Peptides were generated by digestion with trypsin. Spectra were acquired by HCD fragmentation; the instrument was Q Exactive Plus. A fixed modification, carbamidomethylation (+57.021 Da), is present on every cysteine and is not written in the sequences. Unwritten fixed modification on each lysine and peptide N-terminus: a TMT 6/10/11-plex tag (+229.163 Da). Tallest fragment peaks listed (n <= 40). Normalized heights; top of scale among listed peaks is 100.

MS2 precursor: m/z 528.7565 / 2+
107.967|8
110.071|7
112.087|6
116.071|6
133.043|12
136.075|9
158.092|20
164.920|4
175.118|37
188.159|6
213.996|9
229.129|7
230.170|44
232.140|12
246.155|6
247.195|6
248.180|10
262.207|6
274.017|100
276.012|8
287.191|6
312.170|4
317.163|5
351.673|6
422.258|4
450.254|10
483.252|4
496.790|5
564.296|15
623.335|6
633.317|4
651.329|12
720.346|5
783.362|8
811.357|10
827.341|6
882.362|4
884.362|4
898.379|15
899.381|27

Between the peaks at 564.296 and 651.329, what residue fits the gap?
The difference is 87.033, which corresponds to serine (S), residue mass 87.032.

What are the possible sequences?
* GYNSCAR: 99%

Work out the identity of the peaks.
* 175.118 = y1
* 246.155 = y2
* 287.191 = b1
* 450.254 = b2
* 564.296 = b3
* 651.329 = b4
* 811.357 = b5
* 158.092 = y1-NH3
* 229.129 = y2-NH3
* 633.317 = b4-H2O
* 422.258 = a2
* 623.335 = a4
* 783.362 = a5
* 112.087 = imm(R-NH3)
* 133.043 = imm(C(cam))
* 136.075 = imm(Y)
* 230.170 = whole tag

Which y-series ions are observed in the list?
y1 and y2.

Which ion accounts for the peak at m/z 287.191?
What appears at m/z 287.191 is b1, namely the first residue (G), charge 1+.

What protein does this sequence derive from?
Arginine-glutamic acid dipeptide repeats protein (Rere, Q80TZ9), residues 1132 to 1138.